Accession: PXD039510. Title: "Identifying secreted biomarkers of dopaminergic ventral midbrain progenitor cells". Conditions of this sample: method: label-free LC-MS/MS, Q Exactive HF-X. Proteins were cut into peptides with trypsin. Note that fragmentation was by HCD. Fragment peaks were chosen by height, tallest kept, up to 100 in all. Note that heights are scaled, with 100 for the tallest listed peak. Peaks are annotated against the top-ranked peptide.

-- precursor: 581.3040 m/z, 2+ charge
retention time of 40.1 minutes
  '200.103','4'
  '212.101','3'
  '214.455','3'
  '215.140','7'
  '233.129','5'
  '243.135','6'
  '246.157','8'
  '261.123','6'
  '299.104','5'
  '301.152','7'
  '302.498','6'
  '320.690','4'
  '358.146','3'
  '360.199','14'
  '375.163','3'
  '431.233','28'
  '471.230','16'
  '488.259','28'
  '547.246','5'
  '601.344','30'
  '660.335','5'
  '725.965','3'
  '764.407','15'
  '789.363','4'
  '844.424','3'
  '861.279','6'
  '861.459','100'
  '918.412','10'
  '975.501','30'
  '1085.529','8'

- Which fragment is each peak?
  y3 (360.20) | y4 (488.26) | y5 (601.34) | y6 (764.41) | y7 (861.46) | y7(2+) (431.23) | y8 (975.50) | b3 (301.15) | y4-17 (471.23) | int(PY-28) (233.13) | int(PY) (261.12)

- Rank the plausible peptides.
  #1 SVNPYLQGQR (99%)

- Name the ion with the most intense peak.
  The signal at m/z 861.459 is annotated y7: the last 7 residues (PYLQGQR), charge 1+.